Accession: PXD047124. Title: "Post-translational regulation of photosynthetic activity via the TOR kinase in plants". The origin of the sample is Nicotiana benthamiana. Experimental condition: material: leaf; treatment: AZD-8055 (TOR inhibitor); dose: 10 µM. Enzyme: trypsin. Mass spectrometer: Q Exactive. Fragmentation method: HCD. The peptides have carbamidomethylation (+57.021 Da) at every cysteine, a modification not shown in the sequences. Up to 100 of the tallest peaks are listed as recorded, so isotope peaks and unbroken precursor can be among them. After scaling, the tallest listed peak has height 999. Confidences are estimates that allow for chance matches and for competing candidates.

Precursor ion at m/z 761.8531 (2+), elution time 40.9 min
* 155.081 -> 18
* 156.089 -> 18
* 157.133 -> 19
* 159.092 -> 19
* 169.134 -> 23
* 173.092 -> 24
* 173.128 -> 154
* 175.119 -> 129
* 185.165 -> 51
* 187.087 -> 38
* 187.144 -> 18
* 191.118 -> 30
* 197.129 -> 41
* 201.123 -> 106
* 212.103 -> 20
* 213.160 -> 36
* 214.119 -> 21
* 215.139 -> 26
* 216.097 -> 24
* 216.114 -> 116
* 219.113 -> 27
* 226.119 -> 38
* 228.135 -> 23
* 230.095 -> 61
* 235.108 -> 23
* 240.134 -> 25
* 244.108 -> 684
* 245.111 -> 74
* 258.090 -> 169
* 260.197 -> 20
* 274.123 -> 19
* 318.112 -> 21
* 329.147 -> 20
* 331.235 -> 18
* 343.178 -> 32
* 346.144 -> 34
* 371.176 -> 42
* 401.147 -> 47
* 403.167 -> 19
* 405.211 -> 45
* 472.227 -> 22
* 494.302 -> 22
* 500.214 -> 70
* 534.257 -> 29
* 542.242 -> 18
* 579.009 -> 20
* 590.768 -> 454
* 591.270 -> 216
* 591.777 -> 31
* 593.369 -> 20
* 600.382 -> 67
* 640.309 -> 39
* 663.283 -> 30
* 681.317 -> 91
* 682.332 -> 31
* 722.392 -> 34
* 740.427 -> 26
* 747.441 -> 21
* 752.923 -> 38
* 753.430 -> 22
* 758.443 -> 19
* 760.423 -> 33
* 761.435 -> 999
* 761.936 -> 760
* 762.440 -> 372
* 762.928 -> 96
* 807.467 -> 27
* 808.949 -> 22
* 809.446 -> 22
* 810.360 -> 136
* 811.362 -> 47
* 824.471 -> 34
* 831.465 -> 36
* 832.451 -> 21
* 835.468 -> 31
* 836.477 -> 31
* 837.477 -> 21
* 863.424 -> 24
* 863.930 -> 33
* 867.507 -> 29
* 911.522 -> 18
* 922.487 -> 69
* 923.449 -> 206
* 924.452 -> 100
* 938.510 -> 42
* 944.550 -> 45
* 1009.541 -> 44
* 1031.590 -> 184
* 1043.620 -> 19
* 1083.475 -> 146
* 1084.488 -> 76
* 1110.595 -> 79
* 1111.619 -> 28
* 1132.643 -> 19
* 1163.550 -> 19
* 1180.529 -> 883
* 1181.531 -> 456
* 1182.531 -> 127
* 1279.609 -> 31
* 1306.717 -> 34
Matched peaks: imm W at 159.092; internal-VP-CO at 169.134; y1 at 175.119; internal-VP at 197.129; a2 at 216.114; internal-PC-CO at 230.095; b2 at 244.108; b2 isotope at 245.111; internal-PC at 258.090; internal-CL at 274.123; b3 at 343.178; internal-PCL at 371.176; internal-CLE at 403.167; y3 at 405.211; internal-PCLE at 500.214; y4 at 534.257; y8(2+) at 542.242; y9(2+) at 590.768; y9(2+) isotope at 591.270; y9(2+) 2nd isotope at 591.777; y10(2+) at 640.309; y5 at 681.317; y6 at 810.360; y6 isotope at 811.362; y7 at 923.449; y7 isotope at 924.452; y8 at 1083.475; y8 isotope at 1084.488; y9 at 1180.529; y9 isotope at 1181.531; y9 2nd isotope at 1182.531; y10 at 1279.609
Proposed peptides:
1. GWVPCLEFETER (prob. 0.99)
Modifications: only the fixed ones
Monoisotopic mass: 1521.6922 Da
Error: -0.4 ppm
Neutral mass: 1521.692 Da
Specificity: one end was not made by the enzyme